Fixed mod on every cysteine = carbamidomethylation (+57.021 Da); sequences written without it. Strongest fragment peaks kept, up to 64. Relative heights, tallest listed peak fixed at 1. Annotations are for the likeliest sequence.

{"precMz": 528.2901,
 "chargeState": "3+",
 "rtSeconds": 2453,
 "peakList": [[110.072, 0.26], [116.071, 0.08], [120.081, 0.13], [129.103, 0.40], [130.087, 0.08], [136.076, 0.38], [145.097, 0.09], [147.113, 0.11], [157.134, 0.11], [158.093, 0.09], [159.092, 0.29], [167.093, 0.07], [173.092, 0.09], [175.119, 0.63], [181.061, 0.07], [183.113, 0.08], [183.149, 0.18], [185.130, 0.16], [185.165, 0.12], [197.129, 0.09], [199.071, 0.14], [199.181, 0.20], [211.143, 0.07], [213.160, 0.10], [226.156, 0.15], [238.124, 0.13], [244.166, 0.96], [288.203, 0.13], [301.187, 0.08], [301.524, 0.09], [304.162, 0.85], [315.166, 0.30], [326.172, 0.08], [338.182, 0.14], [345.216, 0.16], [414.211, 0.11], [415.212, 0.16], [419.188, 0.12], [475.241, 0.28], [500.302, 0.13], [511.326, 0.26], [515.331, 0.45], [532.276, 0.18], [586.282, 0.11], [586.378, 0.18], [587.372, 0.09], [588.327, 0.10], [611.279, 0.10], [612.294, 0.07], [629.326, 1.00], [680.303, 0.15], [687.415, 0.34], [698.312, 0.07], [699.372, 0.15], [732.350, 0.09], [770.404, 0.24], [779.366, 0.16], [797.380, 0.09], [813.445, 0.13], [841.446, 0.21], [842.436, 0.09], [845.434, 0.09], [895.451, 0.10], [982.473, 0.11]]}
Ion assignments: 120.081 = b3-H2O++; 158.093 = y1-NH3+; 175.119 = y1+; 304.162 = y2+; 315.166 = y5++; 326.172 = internal-PLD; 419.188 = y3+; 532.276 = y4+; 586.282 = b6+; 612.294 = y5-NH3+; 629.326 = y5+; 699.372 = b7+; 770.404 = b8+; 813.445 = y7+; 841.446 = b9+
Proposed sequence: AGKAEELAALPLDER
Confidence in the match: confident, 99%
PTMs: none; Monoisotopic mass: 1581.8362 Da; Explained intensity: 35%; Organism: Streptomyces peucetius; Neutral mass: 1581.848 Da; Residues the ladder does not order: A1-E6

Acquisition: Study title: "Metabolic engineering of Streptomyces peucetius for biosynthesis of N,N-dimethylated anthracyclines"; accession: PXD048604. The sample was sourced from Streptomyces peucetius subsp. caesius. Proteins were digested with trypsin. Mass spectrometer: Q Exactive HF. Fragmentation method: HCD.